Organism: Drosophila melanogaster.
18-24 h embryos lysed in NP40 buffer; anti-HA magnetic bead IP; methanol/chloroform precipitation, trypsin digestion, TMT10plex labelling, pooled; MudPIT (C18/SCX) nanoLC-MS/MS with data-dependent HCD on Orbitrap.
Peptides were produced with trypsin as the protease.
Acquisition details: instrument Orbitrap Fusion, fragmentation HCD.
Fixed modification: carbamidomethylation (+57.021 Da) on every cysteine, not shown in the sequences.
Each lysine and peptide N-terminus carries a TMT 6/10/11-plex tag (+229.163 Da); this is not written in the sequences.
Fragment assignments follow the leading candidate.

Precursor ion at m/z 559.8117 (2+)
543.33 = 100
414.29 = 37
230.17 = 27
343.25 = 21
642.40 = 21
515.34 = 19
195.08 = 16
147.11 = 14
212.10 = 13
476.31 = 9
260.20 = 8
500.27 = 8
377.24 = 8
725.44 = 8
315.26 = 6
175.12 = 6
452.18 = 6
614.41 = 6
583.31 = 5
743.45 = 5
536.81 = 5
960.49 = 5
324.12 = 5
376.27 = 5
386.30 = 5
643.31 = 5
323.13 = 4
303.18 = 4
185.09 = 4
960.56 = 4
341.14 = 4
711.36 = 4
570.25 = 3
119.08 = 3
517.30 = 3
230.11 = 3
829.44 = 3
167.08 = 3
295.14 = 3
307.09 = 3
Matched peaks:
| m/z | ion |
|---|---|
| 175.12 | y_1 |
| 303.18 | y_2 |
| 643.31 | y_5 |
| 377.24 | b_1 |
| 476.31 | b_2 |
| 230.17 | cleaved tag |
Ranked matches:
#1 FVPNEQR: strong
Molecular formula: C47[13C]4H80N13[15N]O14 | Calculated mass: 1117.6083 Da | Mass error: +0.5 ppm | Cleavages seen: 4 of 6 | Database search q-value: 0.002 | Source protein: Large ribosomal subunit protein eL6 (RpL6, Q9V9W3) | Measured neutral mass: 1117.609 Da | Order not shown by the fragments: P3-E5